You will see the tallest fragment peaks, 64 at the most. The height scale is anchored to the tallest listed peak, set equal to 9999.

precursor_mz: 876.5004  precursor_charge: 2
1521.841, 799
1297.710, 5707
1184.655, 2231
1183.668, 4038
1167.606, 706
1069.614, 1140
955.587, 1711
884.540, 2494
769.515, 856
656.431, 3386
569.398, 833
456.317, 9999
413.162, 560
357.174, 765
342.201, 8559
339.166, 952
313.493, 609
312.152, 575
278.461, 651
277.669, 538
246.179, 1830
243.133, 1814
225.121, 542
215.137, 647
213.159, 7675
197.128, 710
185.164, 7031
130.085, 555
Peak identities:
y2 +VK: 246.179
y4 +PI: 456.317
y5 +L: 569.398
y6 +S: 656.431
y7 +I: 769.515
y8 +D: 884.540
y9 +A: 955.587
y10 +N: 1069.614
y12 +GG: 1183.668
y13 +N: 1297.710
b2 +VI: 213.159
b3 +E: 342.201
y1-NH3: 130.085
y15-H2O: 1521.841
a2: 185.164
IE-CO internal: 215.137
IE-H2O internal: 225.121
IE internal: 243.133
EIN-H2O internal: 339.166
EIN internal: 357.174
Interpretation: VIEINGGNADISLPIVK
Reliability: 0.99
Modifications: none | Molecular formula: C78H134N20O25 | Mass error: +1.9 ppm | Cleavages seen: 12 of 16 | Protein match: RQC trigger complex subunit CUE3 (CUE3, P53137) | Protein positions: 8-24 | Species: Saccharomyces cerevisiae

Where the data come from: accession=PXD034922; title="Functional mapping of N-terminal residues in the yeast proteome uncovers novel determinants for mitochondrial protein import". The specimen is from Saccharomyces cerevisiae. Recorded for this sample: strain: BY4741; material: cells; genotype: NAT3-protein A tagged; treatment: bait Nat3p (NatB); extract: IgG affinity purification of translating ribosomes (sel-TRAP). Proteolysis: trypsin. Run on Q Exactive, fragmented with HCD.